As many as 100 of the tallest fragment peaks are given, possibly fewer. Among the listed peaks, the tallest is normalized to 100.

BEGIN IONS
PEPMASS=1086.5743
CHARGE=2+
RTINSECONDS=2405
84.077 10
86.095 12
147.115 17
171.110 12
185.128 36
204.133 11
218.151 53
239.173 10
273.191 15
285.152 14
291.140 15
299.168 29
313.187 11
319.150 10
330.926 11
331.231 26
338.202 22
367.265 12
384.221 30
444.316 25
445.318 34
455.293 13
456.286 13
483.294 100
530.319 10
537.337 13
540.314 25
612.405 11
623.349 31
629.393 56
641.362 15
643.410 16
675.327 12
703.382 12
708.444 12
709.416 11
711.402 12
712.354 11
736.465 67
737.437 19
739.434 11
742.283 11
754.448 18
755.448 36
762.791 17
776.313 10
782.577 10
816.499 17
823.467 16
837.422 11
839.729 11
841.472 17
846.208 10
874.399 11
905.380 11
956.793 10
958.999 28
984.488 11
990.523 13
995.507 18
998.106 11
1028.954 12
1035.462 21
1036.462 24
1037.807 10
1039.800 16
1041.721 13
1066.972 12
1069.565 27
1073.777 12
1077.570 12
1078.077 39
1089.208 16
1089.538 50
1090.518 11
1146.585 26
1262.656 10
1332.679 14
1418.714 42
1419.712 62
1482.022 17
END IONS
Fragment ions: {"86.10": "L/I immonium", "147.12": "y1", "185.13": "b2", "218.15": "y2", "313.19": "IAQ internal", "331.23": "y3", "384.22": "b4", "444.32": "y4", "483.29": "b5", "540.31": "b6", "623.35": "b7-18", "629.39": "y6", "641.36": "b7", "754.45": "b8", "823.47": "b9-18", "841.47": "b9", "959.00": "y19(2+)", "1077.57": "precursor-18(2+)", "1078.08": "precursor-17(2+)", "1146.59": "y11", "1418.71": "y14", "1419.71": "y14 isotope"}
Candidate: AIAQVGTISANSDESVGQIIAK
Certainty: 0.99
Modifications: none; Chemical formula: C92H158N26O34; Precursor mass error: -4.3 ppm; Cleavages seen: 14 of 21; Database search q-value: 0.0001; Source protein: Chaperonin GroEL (groL, G4SW72); Location: 143-164; Measured neutral mass: 2171.134 Da

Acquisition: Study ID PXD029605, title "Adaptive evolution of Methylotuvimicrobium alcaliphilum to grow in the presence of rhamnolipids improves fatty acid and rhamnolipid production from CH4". Source organism: Methylotuvimicrobium alcaliphilum 20Z. Sample details: material: cells; medium: Pi medium with methane. Digestion of the proteins employed trypsin. Measurements were performed with 6550 iFunnel Q-TOF LC/MS as the instrument.